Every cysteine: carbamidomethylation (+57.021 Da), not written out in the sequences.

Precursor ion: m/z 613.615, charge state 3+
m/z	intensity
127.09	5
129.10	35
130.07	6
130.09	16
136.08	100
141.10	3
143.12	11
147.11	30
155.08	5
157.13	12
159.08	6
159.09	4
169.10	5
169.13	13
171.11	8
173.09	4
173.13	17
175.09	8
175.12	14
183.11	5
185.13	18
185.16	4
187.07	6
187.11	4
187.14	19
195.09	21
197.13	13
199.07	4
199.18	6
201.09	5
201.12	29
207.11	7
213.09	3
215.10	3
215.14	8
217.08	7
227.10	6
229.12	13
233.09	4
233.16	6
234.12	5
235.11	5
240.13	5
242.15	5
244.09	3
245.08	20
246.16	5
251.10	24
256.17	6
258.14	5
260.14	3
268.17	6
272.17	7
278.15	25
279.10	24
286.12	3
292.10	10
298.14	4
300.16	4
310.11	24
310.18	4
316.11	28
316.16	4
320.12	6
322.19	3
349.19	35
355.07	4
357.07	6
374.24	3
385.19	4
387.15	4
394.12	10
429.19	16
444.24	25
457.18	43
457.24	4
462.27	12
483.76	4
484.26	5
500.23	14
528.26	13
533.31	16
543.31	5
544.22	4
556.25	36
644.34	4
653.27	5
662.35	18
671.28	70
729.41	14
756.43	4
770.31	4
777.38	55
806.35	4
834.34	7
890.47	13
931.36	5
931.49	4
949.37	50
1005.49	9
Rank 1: HGDFVDYDIDEALAMK, very strong, 99%
Formula: C81H119N19O28S | Monoisotopic mass: 1837.8193 Da | Share of listed intensity explained: 71% | Bond coverage: 14 of 15 | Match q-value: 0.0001 | Protein: ATP-dependent 6-phosphofructokinase (pfkA, C7G6D2) | Taxon: Roseburia intestinalis | Neutral mass: 1837.823 Da | Residues whose order the peaks leave open: H1-G2
Assigned peaks: 136.08 immonium Y | 671.28 b6 | 777.38 y7 | 949.37 b8 | 457.18 b4 | 556.25 b5 | 129.10 y1-H2O | 349.19 y3 | 147.11 y1 | 201.12 internal DI-CO | 316.11 internal DEA | 278.15 y2 | 251.10 internal DY-CO | 310.11 b3 | 279.10 internal DY | 195.09 b2 | 245.08 internal DE | 185.13 internal AL | 662.35 y6 | 533.31 y5 | 130.09 y1-NH3 | 429.19 internal IDEA | 229.12 internal DI | 528.26 a5 | 890.47 y8 | 462.27 y4 | 157.13 internal AL-CO | 292.10 b3-H2O | 394.12 internal DYD | 1005.49 y9 | 834.34 b7 | 217.08 internal DE-CO | 320.12 internal GDF | 256.17 internal ALA | 653.27 b6-H2O | 201.09 internal EA | 931.36 b8-H2O | 644.34 y6-H2O | 173.09 internal EA-CO | 806.35 a7 | 187.11 internal VD-CO | 215.10 internal VD | 260.14 y2-H2O

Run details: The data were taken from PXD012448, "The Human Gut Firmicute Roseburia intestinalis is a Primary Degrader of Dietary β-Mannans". The analysed material came from Roseburia intestinalis L1-82. The sample: strain: L1-82; genome: PRJNA30005; medium: YCFA with 0.5% glucose; time: mid-exponential phase. For digestion, trypsin was used. Instrument: Q Exactive; fragmentation: HCD.